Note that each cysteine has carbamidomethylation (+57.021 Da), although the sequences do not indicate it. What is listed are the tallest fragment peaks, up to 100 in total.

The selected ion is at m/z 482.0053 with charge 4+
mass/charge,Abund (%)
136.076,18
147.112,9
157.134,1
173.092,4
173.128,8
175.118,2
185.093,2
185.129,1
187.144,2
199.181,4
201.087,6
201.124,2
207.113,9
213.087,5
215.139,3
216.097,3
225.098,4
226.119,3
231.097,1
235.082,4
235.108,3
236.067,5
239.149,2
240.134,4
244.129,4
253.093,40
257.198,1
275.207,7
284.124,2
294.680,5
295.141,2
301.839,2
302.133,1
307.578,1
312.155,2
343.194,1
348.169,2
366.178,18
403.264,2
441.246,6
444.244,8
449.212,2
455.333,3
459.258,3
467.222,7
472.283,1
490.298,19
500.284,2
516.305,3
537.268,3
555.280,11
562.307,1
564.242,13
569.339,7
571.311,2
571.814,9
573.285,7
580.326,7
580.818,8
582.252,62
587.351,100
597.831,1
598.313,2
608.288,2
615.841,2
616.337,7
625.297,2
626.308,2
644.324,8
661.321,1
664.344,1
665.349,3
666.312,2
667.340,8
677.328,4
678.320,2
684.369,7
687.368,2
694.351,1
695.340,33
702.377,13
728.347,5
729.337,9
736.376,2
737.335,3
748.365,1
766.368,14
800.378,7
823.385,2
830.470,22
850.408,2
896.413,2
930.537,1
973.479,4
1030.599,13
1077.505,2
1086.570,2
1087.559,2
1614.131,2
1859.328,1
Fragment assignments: 147.112 [y1 +K]; 275.207 [y2 +K]; 403.264 [y3 +Q]; 490.298 [y4 +S]; 587.351 [y5 +P]; 702.377 [y6 +D]; 830.470 [y7 +K]; 1030.599 [y9 +TV]; 580.326 [y10++ +E]; 615.841 [y11++ +A]; 253.093 [b2 +N[+0.9840]H]; 366.178 [b3 +L]; 467.222 [b4 +T]; 582.252 [b5 +D]; 695.340 [b6 +L]; 348.169 [b6++]; 766.368 [b7 +A]; 257.198 [y2-H2O]; 472.283 [y4-H2O]; 569.339 [y5-H2O]; 684.369 [y6-H2O]; 571.311 [y10-H2O++]; 571.814 [y10-NH3++]; 235.082 [b2-H2O]; 236.067 [b2-NH3]; 449.212 [b4-H2O]; 564.242 [b5-H2O]; 677.328 [b6-H2O]; 678.320 [b6-NH3]; 748.365 [b7-H2O]; 1077.505 [b10-H2O]; 661.321 [b12-NH3++]; 225.098 [a2]; 667.340 [a6]; 157.134 [int. LA-CO]; 173.092 [int. AE-CO]; 173.128 [int. TV-CO]; 185.093 [int. PS]; 185.129 [int. LA]; 187.144 [int. LT-CO]; 201.087 [int. AE]; 201.124 [int. TV]; 213.087 [int. DP]; 215.139 [int. LT]; 216.097 [int. SQ]; 231.097 [int. ET]; 244.129 [int. KD]; 284.124 [int. AET-H2O]; 302.133 [int. AET]; 441.246 [int. PSQK]; 444.244 [int. TVKD]
Putative peptide: N[+0.9840]HLTDLAETVKDPSQKK (prob. 99%)
Mods: deamidation on N1; Precursor error: +1.0 ppm; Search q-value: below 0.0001; Source protein: UTP--glucose-1-phosphate uridylyltransferase (SMACR_04810, A0A8S8ZWD4); Protein positions: 51-67; Protein's organism: Sordaria macrospora; Neutral mass: 1923.992 Da; Order not shown by the fragments: N1-H2, T9-V10

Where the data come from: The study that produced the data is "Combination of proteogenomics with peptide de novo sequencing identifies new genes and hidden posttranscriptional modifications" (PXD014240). Origin (species): Sordaria macrospora. Sample details: strain: R19027 (wild type); genotype: wild type; genome: PRJNA391581; material: mycelium; time: 7 days; medium: BMM liquid medium; method: trypsin digestion, pH 8. The peptides come from proteins digested with trypsin.